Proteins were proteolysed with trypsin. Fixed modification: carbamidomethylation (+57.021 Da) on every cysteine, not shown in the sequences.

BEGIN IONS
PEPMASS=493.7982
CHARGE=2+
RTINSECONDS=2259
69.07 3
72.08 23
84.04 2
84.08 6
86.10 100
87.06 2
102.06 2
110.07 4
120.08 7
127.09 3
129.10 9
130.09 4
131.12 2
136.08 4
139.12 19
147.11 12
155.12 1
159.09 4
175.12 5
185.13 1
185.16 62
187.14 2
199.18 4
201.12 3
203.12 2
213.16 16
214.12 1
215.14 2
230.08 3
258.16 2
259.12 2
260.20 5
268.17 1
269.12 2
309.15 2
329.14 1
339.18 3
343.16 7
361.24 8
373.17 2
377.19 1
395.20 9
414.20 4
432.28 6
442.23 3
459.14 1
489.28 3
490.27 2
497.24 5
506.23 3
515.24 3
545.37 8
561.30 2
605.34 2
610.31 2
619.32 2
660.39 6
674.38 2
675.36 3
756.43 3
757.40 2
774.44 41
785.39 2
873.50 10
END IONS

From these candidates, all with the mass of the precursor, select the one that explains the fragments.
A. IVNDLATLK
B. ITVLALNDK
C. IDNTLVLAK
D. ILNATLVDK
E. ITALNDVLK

(A)
b and y ions that find a matching peak: 10 for A, 3 for B, 3 for C, 2 for D and 4 for E.

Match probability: 99%
Fragment assignments: imm. L/I 86.10; a2 185.16; y7 774.44; imm. V 72.08; b2 213.16; y1 147.11; y8 873.50; y1-H2O 129.10; y3 361.24; y5 545.37; internal NDL 343.16; y6 660.39; y4 432.28; imm. K-NH3 84.08; y2 260.20; internal NDLA 414.20; y1-NH3 130.09; y7-H2O 756.43; b4 442.23; internal ND 230.08; y7-NH3 757.40; internal TL-CO 187.14; internal TL 215.14; imm. N 87.06; internal LA 185.13; internal VN 214.12; internal VND 329.14